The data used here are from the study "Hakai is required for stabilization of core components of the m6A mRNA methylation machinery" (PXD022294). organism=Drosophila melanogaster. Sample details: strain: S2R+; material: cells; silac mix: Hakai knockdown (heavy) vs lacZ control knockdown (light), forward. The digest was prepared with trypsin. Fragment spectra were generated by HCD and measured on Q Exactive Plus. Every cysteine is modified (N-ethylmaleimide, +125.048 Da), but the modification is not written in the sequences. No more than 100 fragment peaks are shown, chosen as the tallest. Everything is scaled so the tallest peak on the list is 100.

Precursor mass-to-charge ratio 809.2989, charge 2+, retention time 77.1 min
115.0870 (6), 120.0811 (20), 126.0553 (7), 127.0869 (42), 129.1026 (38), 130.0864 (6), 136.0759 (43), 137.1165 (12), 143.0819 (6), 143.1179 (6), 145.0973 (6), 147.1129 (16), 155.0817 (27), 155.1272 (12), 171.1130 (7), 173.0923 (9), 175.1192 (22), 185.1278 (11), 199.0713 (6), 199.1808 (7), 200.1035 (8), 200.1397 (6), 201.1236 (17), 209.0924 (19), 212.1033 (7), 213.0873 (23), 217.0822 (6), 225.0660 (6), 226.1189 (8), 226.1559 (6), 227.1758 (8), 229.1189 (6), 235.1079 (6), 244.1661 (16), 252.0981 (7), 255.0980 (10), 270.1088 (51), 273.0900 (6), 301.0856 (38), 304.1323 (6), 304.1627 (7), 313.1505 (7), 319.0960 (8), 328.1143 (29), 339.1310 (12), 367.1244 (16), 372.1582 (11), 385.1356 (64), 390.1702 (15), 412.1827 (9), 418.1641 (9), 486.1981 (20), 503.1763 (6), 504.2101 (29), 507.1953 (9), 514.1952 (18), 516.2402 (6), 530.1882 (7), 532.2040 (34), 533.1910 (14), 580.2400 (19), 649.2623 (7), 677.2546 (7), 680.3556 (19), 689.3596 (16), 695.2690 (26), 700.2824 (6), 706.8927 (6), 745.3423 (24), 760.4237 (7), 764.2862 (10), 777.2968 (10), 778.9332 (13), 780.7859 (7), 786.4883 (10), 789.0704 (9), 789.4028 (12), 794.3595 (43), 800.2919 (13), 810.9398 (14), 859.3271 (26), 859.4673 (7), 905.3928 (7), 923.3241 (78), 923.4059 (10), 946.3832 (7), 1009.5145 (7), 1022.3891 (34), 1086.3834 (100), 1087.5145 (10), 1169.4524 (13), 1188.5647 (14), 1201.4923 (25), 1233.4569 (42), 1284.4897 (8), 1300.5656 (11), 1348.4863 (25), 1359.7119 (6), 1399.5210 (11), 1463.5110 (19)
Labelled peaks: imm F at 120.0811; a(2) at 127.0869; imm Y at 136.0759; b(2) at 155.0817; y(1) at 175.1192; int(PN[Deamidated]) at 213.0873; b(3)-H2O at 252.0981; b(3) at 270.1088; y(2) at 304.1627; int(PN[Deamidated]D) at 328.1143; b(4)-H2O at 367.1244; b(4) at 385.1356; a(5) at 504.2101; b(5)-H2O at 514.1952; y(4)-CH4SO at 516.2402; b(5) at 532.2040; y(4) at 580.2400; b(6)-H2O at 677.2546; b(6) at 695.2690; parent-CH4SO 2+ at 777.2968; y(11) 2+ at 780.7859; parent-H2O 2+ at 800.2919; y(6)-CH4SO at 859.3271; b(7) at 923.3241; y(7)-CH4SO at 1022.3891; y(7) at 1086.3834; y(8)-CH4SO at 1169.4524; y(8) at 1233.4569; y(9)-CH4SO at 1284.4897; y(9) at 1348.4863; y(10)-CH4SO at 1399.5210; y(10) at 1463.5110
Candidates, best first:
1. GPN[Deamidated]DFYCDEM[Oxidation]ER (0.99)
Mass error: +4.5 ppm
Share of listed intensity explained: 54%
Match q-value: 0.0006
Protein match: T-complex protein 1 subunit alpha (CCT1, P12613)
Residues: 382-393
Species: Drosophila melanogaster
Order taken from the database: E9-M10